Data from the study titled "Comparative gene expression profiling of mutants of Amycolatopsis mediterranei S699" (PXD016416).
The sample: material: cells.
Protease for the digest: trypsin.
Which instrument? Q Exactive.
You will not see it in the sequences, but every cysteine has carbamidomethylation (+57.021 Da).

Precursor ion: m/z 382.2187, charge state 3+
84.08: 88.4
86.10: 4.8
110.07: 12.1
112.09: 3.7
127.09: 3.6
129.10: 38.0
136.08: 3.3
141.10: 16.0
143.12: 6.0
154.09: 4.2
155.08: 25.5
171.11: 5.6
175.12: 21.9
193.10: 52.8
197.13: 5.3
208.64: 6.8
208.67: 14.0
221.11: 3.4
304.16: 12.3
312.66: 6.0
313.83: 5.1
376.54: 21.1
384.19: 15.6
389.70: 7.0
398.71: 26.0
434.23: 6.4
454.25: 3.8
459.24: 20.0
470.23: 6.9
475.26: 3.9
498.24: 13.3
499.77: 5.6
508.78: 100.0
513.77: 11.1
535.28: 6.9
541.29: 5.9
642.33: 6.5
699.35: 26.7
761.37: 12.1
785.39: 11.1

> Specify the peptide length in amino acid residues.
10 residues.

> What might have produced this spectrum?
KVRPETSATR
Confidence in the match: near certain, 99%

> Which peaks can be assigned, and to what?
y(1) 175.12, y(4) 434.23, y(5) 535.28, y(7) 761.37, y(8)^2+ 459.24, y(9)^2+ 508.78, y(9)-H2O^2+ 499.77, p-NH3^3+ 376.54, imm K-NH3 84.08, imm R-NH3 112.09

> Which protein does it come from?
histidine kinase (RAM_40970, A0A9R0UD87), residues 481 to 490.

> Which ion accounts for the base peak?
The signal at m/z 508.78 is annotated y(9)^2+: the last 9 residues (VRPETSATR), charge 2+.

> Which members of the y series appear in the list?
y1, y4, y5, y7, y8 and y9.